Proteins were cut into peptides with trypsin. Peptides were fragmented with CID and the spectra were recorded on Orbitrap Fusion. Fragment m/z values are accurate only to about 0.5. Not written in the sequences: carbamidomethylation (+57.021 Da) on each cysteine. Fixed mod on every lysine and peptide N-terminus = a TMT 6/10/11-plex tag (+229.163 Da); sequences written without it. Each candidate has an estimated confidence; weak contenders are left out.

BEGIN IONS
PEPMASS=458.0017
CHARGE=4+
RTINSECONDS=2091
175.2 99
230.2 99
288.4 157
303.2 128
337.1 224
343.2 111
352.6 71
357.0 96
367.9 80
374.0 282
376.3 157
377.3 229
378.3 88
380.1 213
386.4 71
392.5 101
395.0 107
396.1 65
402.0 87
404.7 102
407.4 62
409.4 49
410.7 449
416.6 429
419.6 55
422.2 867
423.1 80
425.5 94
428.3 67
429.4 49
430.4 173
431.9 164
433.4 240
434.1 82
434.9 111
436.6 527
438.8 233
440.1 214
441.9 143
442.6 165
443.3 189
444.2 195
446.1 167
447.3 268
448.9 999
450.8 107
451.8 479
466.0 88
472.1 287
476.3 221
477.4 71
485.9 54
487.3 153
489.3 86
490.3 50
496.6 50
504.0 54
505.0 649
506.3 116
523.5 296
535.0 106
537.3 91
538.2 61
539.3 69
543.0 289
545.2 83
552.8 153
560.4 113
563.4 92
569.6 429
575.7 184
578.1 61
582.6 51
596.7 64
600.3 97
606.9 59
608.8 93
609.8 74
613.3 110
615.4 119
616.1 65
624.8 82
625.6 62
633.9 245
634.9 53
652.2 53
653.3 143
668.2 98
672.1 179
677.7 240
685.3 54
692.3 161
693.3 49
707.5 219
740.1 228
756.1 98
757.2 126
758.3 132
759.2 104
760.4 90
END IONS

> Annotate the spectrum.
[(505.0, "y8++"), (436.6, "y7++"), (410.7, "b8+++"), (569.6, "y9++"), (633.9, "y10++"), (377.3, "b1+"), (476.3, "b2+"), (707.5, "b10++"), (672.1, "b9++"), (692.3, "b4+"), (487.3, "y4+"), (303.2, "y2+"), (615.4, "b8++"), (175.2, "y1+"), (600.3, "y5+"), (563.4, "b3+"), (477.4, "b2+ isotope"), (693.3, "b4+ isotope")]

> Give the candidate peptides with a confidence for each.
- FVSEEHRDLALQR, probability 99%

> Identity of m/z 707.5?
The signal at m/z 707.5 is annotated b10++: the first 10 residues (FVSEEHRDLA), charge 2+.